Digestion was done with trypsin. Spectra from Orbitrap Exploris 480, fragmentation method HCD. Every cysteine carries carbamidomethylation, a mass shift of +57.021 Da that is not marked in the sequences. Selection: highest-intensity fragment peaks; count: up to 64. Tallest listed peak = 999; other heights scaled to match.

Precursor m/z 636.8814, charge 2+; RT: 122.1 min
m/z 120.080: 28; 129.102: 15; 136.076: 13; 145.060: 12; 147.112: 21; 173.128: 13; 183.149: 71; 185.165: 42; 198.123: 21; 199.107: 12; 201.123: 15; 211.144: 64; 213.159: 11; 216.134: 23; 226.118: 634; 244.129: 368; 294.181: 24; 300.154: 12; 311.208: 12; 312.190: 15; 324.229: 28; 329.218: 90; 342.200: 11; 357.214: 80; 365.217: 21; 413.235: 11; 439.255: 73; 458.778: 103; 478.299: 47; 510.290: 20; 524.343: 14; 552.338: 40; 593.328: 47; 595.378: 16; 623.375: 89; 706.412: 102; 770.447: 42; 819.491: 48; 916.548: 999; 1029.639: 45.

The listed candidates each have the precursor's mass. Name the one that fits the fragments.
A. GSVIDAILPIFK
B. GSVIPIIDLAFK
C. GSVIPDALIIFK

GSVIPIIDLAFK (B). Matched b and y ion counts: 8 for A, 13 for B and 9 for C.

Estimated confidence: 99%
What each peak is:
* 147.112 = y1 +K
* 294.181 = y2 +F
* 365.217 = y3 +A
* 478.299 = y4 +L
* 593.328 = y5 +D
* 706.412 = y6 +I
* 819.491 = y7 +I
* 916.548 = y8 +P
* 458.778 = y8²⁺
* 1029.639 = y9 +I
* 145.060 = b2 +GS
* 244.129 = b3 +V
* 357.214 = b4 +I
* 129.102 = y1-H2O
* 226.118 = b3-H2O
* 216.134 = a3
* 329.218 = a4
* 183.149 = internal-IP-CO
* 185.165 = internal-VI-CO
* 211.144 = internal-IP
* 213.159 = internal-VI
* 300.154 = internal-DLA
* 324.229 = internal-IPI
* 342.200 = internal-IID
* 413.235 = internal-IDLA
* 439.255 = internal-PIID
* 552.338 = internal-PIIDL
* 623.375 = internal-PIIDLA
* 120.080 = immonium F